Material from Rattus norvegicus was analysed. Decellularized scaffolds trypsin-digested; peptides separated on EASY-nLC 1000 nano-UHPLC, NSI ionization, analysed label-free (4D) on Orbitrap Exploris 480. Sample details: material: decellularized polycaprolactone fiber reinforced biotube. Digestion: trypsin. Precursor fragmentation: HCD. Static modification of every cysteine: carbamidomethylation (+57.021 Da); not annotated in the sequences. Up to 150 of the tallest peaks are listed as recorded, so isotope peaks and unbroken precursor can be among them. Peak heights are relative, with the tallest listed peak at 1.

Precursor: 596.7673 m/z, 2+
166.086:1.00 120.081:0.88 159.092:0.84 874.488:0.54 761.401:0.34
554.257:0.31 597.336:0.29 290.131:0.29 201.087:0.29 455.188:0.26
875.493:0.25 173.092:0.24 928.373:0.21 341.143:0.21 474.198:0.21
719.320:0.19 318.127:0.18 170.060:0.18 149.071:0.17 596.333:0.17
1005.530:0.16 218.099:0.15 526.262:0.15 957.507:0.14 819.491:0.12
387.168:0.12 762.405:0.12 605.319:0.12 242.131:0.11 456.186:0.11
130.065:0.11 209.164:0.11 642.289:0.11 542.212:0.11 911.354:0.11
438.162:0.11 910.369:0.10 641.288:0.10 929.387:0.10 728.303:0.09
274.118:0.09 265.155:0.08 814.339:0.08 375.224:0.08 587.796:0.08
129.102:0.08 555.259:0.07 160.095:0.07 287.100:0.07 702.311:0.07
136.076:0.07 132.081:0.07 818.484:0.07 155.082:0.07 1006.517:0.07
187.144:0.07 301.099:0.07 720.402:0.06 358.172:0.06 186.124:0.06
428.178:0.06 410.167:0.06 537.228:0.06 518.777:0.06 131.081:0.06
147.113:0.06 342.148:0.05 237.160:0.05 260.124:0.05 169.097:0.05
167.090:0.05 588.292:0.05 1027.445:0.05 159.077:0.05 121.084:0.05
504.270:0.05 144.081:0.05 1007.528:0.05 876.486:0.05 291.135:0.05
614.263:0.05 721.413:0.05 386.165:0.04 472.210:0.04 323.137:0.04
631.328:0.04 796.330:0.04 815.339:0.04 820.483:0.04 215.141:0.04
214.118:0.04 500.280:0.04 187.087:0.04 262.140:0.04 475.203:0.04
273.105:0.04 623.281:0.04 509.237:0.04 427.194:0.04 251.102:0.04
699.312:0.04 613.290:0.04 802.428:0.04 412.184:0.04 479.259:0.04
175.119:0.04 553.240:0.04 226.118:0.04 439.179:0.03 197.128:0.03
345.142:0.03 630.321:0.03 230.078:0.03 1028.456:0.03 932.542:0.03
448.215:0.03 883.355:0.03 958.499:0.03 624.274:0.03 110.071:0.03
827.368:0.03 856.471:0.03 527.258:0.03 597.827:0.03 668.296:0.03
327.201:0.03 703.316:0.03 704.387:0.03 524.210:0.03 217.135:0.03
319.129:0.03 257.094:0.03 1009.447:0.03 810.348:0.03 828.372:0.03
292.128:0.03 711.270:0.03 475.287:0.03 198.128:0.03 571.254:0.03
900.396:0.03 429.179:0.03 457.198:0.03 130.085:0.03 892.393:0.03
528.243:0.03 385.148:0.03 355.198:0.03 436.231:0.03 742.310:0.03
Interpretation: AEWSPAGDNVF (very strong)
PTMs: none | Precursor error: +0.3 ppm | Intensity explained: 42% | Cleavages seen: 9 of 10 | Species: Rattus norvegicus | Specificity: one end was not made by the enzyme | Residues the ladder does not order: A1-E2
Peak annotations:
166.086	y1+
120.081	imm(F)
159.092	imm(W)
554.257	internal-PAGDNV
201.087	b2+
455.188	internal-PAGDN
173.092	a2+
928.373	b9+
341.143	internal-PAGD
474.198	b4+
387.168	b3+
642.289	b6+
911.354	b9-NH3+
910.369	b9-H2O+
265.155	y2+
814.339	b8+
555.259	internal-PAGDNV iso1
160.095	imm(W) iso1
287.100	internal-GDN
702.311	y7-NH3+
342.148	internal-PAGD iso1
167.090	y1+ iso1
1027.445	b10+
121.084	imm(F) iso1
386.165	internal-GDNV
796.330	b8-H2O+
815.339	b8+ iso1
475.203	b4+ iso1
699.312	b7+
553.240	b5-H2O+
226.118	internal-PAG
1028.456	b10+ iso1
624.274	b6-H2O+
703.316	y7-NH3+ iso1
1009.447	b10-H2O+
571.254	b5+